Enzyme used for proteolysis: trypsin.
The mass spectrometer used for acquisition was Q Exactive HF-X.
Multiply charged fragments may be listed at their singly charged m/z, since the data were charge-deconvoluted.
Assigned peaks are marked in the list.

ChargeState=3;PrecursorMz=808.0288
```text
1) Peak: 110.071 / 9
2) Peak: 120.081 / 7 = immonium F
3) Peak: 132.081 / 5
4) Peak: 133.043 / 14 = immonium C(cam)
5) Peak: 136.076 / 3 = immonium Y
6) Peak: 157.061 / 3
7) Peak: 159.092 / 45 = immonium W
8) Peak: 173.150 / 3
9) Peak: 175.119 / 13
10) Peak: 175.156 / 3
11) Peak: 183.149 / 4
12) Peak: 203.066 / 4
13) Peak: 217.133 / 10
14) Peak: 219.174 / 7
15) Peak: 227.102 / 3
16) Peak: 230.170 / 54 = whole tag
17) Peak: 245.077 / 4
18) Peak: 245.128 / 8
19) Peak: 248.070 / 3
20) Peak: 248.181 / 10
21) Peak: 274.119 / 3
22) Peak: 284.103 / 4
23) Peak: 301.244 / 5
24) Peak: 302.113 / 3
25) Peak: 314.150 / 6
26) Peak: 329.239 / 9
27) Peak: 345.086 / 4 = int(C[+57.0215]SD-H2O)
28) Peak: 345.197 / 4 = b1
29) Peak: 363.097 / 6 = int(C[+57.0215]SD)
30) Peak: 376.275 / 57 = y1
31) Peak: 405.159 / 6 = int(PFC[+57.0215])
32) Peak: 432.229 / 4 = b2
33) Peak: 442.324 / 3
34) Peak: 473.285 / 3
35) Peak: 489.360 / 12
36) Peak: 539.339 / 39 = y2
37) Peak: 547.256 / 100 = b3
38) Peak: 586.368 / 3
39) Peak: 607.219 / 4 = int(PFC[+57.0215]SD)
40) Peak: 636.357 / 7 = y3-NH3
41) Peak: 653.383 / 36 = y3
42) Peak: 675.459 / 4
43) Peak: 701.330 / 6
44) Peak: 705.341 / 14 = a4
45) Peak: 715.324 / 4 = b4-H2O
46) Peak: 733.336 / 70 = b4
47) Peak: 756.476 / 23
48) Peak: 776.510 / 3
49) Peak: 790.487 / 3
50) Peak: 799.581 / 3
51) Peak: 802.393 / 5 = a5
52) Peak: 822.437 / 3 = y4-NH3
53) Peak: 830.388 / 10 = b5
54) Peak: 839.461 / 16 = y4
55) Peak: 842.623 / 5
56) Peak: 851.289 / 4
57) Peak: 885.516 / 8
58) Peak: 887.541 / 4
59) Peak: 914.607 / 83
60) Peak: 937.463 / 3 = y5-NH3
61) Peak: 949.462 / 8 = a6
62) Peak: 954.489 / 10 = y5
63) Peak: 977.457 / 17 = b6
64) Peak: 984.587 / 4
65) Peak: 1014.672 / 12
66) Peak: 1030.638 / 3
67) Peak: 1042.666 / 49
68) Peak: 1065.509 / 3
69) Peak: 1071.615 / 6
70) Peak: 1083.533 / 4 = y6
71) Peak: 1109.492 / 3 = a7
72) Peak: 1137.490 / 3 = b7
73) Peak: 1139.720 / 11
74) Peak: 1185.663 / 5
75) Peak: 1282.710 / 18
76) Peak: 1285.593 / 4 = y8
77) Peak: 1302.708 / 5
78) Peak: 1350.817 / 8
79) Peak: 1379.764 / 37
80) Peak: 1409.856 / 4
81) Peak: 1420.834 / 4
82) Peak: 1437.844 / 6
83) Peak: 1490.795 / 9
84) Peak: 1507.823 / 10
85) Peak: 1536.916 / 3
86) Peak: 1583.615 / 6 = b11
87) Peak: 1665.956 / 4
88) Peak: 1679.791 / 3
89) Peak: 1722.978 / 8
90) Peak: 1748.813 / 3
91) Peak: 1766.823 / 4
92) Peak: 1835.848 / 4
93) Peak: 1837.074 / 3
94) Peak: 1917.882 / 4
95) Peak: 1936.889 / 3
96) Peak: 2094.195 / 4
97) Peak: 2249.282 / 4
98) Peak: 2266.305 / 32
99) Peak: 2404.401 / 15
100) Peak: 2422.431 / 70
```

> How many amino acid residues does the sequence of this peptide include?
15 residues in total.

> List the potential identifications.
[+229.1629]-DSDWPFC[+57.0215]SDEDWNYK[+229.1629], 99%

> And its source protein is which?
Fibrinogen alpha chain (FGA, P02671), residues 49 to 63.